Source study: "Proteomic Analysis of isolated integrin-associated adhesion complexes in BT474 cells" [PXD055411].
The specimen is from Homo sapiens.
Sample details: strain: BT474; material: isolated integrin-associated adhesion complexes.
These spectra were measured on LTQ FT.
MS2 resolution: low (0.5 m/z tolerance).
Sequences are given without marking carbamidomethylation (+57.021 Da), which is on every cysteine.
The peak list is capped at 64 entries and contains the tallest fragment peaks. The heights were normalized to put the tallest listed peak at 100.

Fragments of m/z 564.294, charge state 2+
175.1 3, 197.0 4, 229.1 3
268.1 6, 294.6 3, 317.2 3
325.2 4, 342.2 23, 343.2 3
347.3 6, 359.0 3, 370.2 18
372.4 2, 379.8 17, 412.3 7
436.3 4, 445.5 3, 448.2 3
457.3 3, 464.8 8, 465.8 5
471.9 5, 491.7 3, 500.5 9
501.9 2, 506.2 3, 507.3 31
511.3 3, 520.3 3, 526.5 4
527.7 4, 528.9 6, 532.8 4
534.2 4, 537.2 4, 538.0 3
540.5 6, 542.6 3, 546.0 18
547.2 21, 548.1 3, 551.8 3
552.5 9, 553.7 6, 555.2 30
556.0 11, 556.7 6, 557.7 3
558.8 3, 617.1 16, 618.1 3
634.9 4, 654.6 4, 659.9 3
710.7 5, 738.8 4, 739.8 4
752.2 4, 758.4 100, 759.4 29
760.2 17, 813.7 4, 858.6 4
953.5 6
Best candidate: GAAGLP[+15.9949]GP[+15.9949]KGDR, 0.99
Mods: oxidation on P6 and oxidation on P8
Elemental formula: C46H78N16O17
Share of listed intensity explained: 47%
Bonds covered: 5 of 11
Observed mass: 1126.573 Da
Marked peaks:
175.1 3 y(1), 197.0 4 ?, 229.1 3 a(4)
268.1 6 ?, 294.6 3 ?, 317.2 3 ?
325.2 4 ?, 342.2 23 a(5), 343.2 3 ?
347.3 6 y(3), 359.0 3 ?, 370.2 18 b(5)
372.4 2 ?, 379.8 17 y(7)²⁺, 412.3 7 ?
436.3 4 ?, 445.5 3 ?, 448.2 3 ?
457.3 3 y(4)-H2O, 464.8 8 y(9)²⁺, 465.8 5 ?
471.9 5 ?, 491.7 3 ?, 500.5 9 y(10)²⁺
501.9 2 ?, 506.2 3 ?, 507.3 31 ?
511.3 3 ?, 520.3 3 ?, 526.5 4 ?
527.7 4 ?, 528.9 6 ?, 532.8 4 ?
534.2 4 ?, 537.2 4 ?, 538.0 3 ?
540.5 6 ?, 542.6 3 ?, 546.0 18 ?
547.2 21 ?, 548.1 3 ?, 551.8 3 ?
552.5 9 ?, 553.7 6 ?, 555.2 30 precursor-H2O²⁺
556.0 11 ?, 556.7 6 ?, 557.7 3 ?
558.8 3 ?, 617.1 16 ?, 618.1 3 ?
634.9 4 ?, 654.6 4 ?, 659.9 3 ?
710.7 5 ?, 738.8 4 ?, 739.8 4 ?
752.2 4 ?, 758.4 100 y(7), 759.4 29 y(7) 13C
760.2 17 ?, 813.7 4 ?, 858.6 4 ?
953.5 6 b(11)